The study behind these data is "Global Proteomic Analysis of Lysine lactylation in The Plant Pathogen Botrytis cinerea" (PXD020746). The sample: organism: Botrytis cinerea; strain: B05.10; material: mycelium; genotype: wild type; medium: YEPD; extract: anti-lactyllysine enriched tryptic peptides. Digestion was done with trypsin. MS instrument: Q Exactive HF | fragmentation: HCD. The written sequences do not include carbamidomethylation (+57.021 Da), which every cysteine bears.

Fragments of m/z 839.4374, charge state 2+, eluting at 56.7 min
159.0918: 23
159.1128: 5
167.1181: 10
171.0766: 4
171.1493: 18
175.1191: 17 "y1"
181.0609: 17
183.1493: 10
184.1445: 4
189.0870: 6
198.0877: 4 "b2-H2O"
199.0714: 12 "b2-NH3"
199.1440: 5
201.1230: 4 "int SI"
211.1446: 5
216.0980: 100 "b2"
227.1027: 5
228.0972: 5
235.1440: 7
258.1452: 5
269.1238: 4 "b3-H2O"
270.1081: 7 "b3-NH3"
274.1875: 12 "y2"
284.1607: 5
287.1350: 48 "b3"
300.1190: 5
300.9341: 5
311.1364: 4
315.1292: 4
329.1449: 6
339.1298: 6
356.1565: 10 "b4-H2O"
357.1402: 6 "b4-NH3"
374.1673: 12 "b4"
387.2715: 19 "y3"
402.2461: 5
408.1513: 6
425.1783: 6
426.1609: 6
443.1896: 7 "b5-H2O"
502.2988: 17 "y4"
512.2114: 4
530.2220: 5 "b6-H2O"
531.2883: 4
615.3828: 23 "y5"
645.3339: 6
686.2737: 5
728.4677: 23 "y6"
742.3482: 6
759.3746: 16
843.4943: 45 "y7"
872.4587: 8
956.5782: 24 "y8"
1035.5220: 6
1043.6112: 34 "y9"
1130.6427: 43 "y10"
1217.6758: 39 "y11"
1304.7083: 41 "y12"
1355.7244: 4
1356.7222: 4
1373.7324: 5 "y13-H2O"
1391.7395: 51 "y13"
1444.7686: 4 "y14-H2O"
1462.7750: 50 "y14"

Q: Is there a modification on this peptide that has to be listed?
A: The answer is no.

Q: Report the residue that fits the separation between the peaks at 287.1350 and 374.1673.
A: Gap of 87.0323 observed, consistent with residue mass 87.0320 for serine (S).

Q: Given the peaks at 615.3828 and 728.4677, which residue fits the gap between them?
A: Between the peaks lies a gap of 113.0849, matching leucine or isoleucine (L/I), for which the residue mass is 113.0841.

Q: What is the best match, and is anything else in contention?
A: SQASSSSSIDILDIVR
How sure: secure
Also possible: none

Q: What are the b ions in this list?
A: b2, b3 and b4.